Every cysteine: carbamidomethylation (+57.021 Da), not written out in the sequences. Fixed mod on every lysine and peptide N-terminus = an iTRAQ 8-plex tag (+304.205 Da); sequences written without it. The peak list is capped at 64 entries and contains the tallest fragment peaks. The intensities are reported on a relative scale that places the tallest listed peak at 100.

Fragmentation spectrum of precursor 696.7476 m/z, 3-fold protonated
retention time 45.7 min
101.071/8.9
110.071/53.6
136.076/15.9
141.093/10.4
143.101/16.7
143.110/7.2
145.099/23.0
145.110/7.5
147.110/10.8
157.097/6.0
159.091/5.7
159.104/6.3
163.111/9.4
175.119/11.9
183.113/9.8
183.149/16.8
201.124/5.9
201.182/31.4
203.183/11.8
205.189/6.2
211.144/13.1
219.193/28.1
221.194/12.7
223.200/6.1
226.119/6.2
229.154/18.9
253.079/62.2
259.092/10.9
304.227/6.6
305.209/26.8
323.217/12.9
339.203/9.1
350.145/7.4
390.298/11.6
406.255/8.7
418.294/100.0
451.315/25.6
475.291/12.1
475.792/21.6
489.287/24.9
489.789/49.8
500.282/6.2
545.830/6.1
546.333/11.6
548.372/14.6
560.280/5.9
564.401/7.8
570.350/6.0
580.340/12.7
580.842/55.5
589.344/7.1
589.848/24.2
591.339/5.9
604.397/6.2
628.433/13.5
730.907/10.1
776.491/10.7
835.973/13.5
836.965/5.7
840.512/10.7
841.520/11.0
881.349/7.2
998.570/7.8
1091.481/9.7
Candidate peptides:
1) IPLPDHISIVEPK + a sodium ion in place of a proton (+21.982 Da) (site open) [90%]
Protein: 40S ribosomal protein S3 (C7M84_019115, A0A423SFL3)
Position in protein: 224-236
Taxon: Penaeus vannamei
Labelled peaks: 110.071 imm H; 305.209 tag ion; 350.145 int PDH; 390.298 a1; 418.294 b1; 451.315 y1; 489.287 b6++; 545.830 b7++; 548.372 y2; 560.280 int PLPDH; 580.340 b8-H2O++; 589.344 b8++; 628.433 b3; 730.907 y10++; 835.973 y12++; 840.512 b5; 841.520 b5 iso1; 998.570 y6

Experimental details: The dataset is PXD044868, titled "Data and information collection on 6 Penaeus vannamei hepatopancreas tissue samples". Sample organism: Penaeus vannamei. Experimental condition: material: hepatopancreas; treatment: white spot syndrome virus infection; time: 12 h post infection. Protein cleavage by trypsin. Spectra from Q Exactive HF.